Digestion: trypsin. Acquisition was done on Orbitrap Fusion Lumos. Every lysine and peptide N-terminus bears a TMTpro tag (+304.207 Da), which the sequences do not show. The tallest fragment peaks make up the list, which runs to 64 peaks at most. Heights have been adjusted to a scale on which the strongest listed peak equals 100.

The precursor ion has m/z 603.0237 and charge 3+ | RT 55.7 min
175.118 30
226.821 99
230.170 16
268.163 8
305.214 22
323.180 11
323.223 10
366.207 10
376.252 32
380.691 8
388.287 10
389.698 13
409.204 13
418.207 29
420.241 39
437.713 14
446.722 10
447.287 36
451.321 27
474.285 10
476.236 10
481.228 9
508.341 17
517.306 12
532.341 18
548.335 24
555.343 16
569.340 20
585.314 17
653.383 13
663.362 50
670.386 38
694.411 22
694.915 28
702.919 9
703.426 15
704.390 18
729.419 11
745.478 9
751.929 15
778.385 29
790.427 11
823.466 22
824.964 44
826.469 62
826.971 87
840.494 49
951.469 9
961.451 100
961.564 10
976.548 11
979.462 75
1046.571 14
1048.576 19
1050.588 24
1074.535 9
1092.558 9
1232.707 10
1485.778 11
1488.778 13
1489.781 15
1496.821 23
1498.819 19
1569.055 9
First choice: N[Deamidated]KDGIPAVVER (99%)
Chemical formula: C67[13C]14H137N17[15N]4O24
Explained intensity: 20%
Order not shown by the fragments: K2-D3, G4-I5, P6-A7, V9-E10
Ions assigned:
175.118 30 y1
226.821 99 unknown
230.170 16 unknown
268.163 8 unknown
305.214 22 whole tag
323.180 11 unknown
323.223 10 unknown
366.207 10 unknown
376.252 32 unknown
380.691 8 unknown
388.287 10 unknown
389.698 13 unknown
409.204 13 unknown
418.207 29 unknown
420.241 39 b1
437.713 14 unknown
446.722 10 unknown
447.287 36 unknown
451.321 27 unknown
474.285 10 unknown
476.236 10 unknown
481.228 9 unknown
508.341 17 unknown
517.306 12 unknown
532.341 18 unknown
548.335 24 unknown
555.343 16 unknown
569.340 20 b5 2+
585.314 17 unknown
653.383 13 b7 2+
663.362 50 unknown
670.386 38 y6
694.411 22 y10 2+
694.915 28 y10 2+ isotope
702.919 9 b8 2+
703.426 15 b8 2+ isotope
704.390 18 unknown
729.419 11 unknown
745.478 9 unknown
751.929 15 unknown
778.385 29 unknown
790.427 11 unknown
823.466 22 y8-NH3
824.964 44 unknown
826.469 62 unknown
826.971 87 unknown
840.494 49 y8
951.469 9 unknown
961.451 100 unknown
961.564 10 unknown
976.548 11 unknown
979.462 75 unknown
1046.571 14 unknown
1048.576 19 unknown
1050.588 24 unknown
1074.535 9 unknown
1092.558 9 unknown
1232.707 10 unknown
1485.778 11 unknown
1488.778 13 unknown
1489.781 15 unknown
1496.821 23 unknown
1498.819 19 unknown
1569.055 9 unknown